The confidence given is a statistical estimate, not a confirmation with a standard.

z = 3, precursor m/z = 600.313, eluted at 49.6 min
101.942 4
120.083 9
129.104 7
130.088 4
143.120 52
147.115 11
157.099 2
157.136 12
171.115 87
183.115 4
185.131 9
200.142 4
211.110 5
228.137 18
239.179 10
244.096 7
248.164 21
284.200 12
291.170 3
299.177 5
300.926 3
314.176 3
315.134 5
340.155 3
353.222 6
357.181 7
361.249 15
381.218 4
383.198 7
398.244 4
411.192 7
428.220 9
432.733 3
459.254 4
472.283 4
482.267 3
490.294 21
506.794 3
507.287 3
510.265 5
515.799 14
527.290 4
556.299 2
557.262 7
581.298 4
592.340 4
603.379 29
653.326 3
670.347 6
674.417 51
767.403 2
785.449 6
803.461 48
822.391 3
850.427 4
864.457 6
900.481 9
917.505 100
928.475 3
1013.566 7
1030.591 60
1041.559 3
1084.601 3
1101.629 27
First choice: VGEEGHVNLPDFTISGK
Confidence: fairly confident
Modified residues: none
Molecular formula: C79H123N21O27
Share of listed intensity explained: 7%
Backbone bonds with an ion: 7 of 16
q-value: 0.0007
Species: Carnobacterium maltaromaticum
Residues the ladder does not order: E3-N8, D11-I14, S15-G16
Peak annotations:
mz,ion
147.115,y1
120.083,immonium F
129.104,a2
864.457,y8
130.088,y1-NH3
850.427,y16^2+
432.733,y8^2+
291.170,y3
822.391,b8
767.403,y7
157.099,b2
Another precursor seems to contribute: VALNEALEITK (2+, m/z 600.85): b2 171.115, y2 248.164, b3 284.200, y3 361.249, b4 398.244, y4 490.294, b5 527.290, y5 603.379, y6 674.417, y7 803.461, y8 917.505, y9 1030.591, y10 1101.629

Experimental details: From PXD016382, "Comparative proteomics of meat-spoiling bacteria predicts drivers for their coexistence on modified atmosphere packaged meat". Proteolytic enzyme: trypsin. Peptides were fragmented with HCD and the spectra were recorded on Q Exactive HF-X.